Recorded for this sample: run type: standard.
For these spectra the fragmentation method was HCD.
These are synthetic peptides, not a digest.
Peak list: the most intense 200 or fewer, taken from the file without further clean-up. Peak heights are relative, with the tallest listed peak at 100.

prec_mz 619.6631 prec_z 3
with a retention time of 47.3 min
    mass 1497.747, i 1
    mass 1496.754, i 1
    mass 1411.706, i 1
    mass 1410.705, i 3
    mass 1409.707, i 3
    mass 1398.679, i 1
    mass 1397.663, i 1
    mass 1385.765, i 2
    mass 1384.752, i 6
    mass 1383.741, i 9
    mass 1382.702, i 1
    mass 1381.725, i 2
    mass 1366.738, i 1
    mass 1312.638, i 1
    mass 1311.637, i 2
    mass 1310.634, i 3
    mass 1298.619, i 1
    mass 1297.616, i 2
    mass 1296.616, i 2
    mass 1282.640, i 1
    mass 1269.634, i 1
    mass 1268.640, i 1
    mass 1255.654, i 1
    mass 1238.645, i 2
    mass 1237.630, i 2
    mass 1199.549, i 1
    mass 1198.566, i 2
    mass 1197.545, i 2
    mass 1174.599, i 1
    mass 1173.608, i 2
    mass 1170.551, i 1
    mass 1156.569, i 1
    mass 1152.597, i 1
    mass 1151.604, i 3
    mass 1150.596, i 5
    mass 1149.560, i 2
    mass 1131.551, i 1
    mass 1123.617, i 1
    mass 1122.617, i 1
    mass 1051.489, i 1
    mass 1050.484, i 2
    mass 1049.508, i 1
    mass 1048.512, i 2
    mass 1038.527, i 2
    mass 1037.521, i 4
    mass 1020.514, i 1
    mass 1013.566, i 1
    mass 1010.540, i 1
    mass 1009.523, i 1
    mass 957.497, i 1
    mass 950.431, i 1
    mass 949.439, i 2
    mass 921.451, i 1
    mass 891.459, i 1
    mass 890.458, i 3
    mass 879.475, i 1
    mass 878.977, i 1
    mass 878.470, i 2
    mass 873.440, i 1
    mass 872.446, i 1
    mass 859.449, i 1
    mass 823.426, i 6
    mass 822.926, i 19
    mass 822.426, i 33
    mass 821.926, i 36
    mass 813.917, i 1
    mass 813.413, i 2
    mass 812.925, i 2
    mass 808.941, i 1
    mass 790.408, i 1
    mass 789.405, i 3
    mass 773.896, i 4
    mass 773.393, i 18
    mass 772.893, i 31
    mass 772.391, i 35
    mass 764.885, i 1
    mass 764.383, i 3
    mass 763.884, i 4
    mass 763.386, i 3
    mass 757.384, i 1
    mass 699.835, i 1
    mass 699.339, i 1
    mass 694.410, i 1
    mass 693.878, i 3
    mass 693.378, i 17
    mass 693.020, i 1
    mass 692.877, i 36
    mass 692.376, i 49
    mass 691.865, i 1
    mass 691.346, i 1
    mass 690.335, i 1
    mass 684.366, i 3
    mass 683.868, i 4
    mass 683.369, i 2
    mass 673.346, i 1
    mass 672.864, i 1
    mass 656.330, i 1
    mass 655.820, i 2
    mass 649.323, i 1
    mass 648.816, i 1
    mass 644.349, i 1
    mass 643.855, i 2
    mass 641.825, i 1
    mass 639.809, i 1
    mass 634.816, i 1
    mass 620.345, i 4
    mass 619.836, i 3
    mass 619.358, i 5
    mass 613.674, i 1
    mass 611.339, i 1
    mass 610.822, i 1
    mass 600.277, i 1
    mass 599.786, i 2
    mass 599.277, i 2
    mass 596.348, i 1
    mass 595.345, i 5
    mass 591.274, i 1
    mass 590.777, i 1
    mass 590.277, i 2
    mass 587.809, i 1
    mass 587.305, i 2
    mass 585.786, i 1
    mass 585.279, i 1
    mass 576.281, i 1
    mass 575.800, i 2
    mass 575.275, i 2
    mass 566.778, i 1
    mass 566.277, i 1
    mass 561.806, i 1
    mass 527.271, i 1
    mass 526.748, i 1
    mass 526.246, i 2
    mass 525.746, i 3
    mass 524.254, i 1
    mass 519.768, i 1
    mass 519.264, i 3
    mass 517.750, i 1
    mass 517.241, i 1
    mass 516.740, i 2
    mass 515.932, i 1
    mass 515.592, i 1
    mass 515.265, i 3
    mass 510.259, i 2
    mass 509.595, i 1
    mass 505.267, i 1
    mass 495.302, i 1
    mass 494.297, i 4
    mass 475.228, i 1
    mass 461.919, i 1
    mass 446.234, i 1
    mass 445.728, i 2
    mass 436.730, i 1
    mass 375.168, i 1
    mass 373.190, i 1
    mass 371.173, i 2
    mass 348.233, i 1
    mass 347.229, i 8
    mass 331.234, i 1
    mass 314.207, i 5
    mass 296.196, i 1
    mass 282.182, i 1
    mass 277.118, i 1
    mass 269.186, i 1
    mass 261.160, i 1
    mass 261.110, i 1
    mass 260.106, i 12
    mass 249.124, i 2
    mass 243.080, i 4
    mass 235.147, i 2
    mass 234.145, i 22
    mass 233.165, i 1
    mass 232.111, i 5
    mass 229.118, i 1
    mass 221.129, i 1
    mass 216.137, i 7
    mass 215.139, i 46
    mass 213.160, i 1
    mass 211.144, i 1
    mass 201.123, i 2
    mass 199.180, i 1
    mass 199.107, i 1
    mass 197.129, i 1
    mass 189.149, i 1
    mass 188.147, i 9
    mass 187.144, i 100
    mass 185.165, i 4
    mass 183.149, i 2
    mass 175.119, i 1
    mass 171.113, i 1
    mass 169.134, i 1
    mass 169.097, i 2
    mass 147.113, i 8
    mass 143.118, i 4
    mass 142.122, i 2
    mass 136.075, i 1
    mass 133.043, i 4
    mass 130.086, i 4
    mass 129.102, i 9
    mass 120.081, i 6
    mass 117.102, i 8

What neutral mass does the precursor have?
It comes to 1855.967 Da, via (m/z − 1.00728) × 3.

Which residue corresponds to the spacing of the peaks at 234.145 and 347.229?
The interval measures 113.084 and matches leucine or isoleucine (L/I), residue mass 113.084.

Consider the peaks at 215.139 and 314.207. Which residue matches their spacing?
The match is valine (V): gap 99.068, residue mass 99.068.

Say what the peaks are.
147.113 = y1 +K, 234.145 = y2 +S, 347.229 = y3 +L, 494.297 = y4 +F, 595.345 = y5 +T, 694.410 = y6 +V, 1173.608 = y9 +C(+57.02)RY, 587.305 = y9^2+, 643.855 = y10^2+ +I, 1383.741 = y11 +P, 692.376 = y11^2+, 772.391 = y12^2+ +C(+57.02), 515.265 = y12^3+, 821.926 = y13^2+ +V, 878.470 = y14^2+ +L, 215.139 = b2 +TL, 314.207 = b3 +V, 129.102 = y1-18, 130.086 = y1-17, 216.137 = y2-18, 683.369 = y11-18^2+, 683.868 = y11-17^2+, 763.386 = y12-18^2+, 763.884 = y12-17^2+, 812.925 = y13-18^2+, 813.413 = y13-17^2+, 197.129 = b2-18, 296.196 = b3-18, 673.346 = b11-18^2+, 187.144 = a2, 183.149 = int. PI-28, 185.165 = int. LV-28, 201.123 = int. VT, 211.144 = int. PI, 213.160 = int. LV, 221.129 = int. TF-28, 232.111 = int. VC(+57.02)-28, 233.165 = int. FL-28, 249.124 = int. TF, 260.106 = int. VC(+57.02), 261.160 = int. FL, 371.173 = int. C(+57.02)PI, 373.190 = int. LVC(+57.02), 527.271 = int. PIC(+57.02)R, 690.335 = int. PIC(+57.02)RY, 789.405 = int. PIC(+57.02)RYV, 120.081 = imm(F), 133.043 = imm(C(cam)), 136.075 = imm(Y), 188.147 = a2 M+1, 189.149 = a2 M+2, 235.147 = y2 M+1, 261.110 = int. VC(+57.02) M+1, 348.233 = y3 M+1, 495.302 = y4 M+1, 587.809 = y9^2+ M+1, 596.348 = y5 M+1, 684.366 = y11-17^2+ M+1, 692.877 = y11^2+ M+1, 693.378 = y11^2+ M+2, 693.878 = y11^2+ M+3, 764.383 = y12-17^2+ M+1, 764.885 = y12-17^2+ M+2, 772.893 = y12^2+ M+1, 773.393 = y12^2+ M+2, 773.896 = y12^2+ M+3, 790.408 = int. PIC(+57.02)RYV M+1, 813.917 = y13-17^2+ M+1, 822.426 = y13^2+ M+1, 822.926 = y13^2+ M+2, 823.426 = y13^2+ M+3, 878.977 = y14^2+ M+1, 879.475 = y14^2+ M+2, 1384.752 = y11 M+1, 1385.765 = y11 M+2

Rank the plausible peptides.
TLVC(+57.02)PIC(+57.02)RYVTFLSK
Certainty: 99%